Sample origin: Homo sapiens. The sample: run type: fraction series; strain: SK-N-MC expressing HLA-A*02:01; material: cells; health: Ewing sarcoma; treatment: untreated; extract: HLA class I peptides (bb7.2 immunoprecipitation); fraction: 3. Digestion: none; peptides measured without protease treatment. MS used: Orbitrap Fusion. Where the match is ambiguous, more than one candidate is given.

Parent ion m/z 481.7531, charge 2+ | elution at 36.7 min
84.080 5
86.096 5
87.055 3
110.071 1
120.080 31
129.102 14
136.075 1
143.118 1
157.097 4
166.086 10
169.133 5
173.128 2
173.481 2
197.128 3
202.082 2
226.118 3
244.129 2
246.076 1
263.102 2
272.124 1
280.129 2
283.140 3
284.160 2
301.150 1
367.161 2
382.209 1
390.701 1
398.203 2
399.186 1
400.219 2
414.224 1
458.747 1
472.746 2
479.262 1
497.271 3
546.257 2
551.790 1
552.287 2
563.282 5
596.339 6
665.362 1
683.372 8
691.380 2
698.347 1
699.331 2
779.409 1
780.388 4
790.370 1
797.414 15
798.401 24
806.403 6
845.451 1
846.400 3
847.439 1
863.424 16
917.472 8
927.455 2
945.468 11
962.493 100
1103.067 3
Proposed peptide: VGDKPVSNF
Assignment confidence: firm
Next best: none close
Chemical formula: C43H67N11O14
Calculated mass: 961.4869 Da
Mass error: +4.9 ppm
Backbone bonds with an ion: 8 of 8
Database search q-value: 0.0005
Fragment annotation: immonium K-NH3 84.08 | immonium N 87.06 | immonium F 120.08 | a2+ 129.10 | b2+ 157.10 | y1+ 166.09 | int PV-CO 169.13 | int PV 197.13 | int SN 202.08 | a3+ 244.13 | y2-NH3+ 263.10 | b3+ 272.12 | y2+ 280.13 | int PVS 284.16 | int GDK 301.15 | y3+ 367.16 | b4-H2O+ 382.21 | b8-NH3++ 390.70 | int GDKP 398.20 | b4+ 400.22 | precursor-H2O++ 472.75 | b5-H2O+ 479.26 | b5+ 497.27 | y5-NH3+ 546.26 | y5+ 563.28 | b6+ 596.34 | b7-H2O+ 665.36 | b7+ 683.37 | y6+ 691.38 | b8-H2O+ 779.41 | b8-NH3+ 780.39 | b8+ 797.41 | y7+ 806.40 | y8-NH3+ 846.40 | y8+ 863.42 | precursor+ 962.49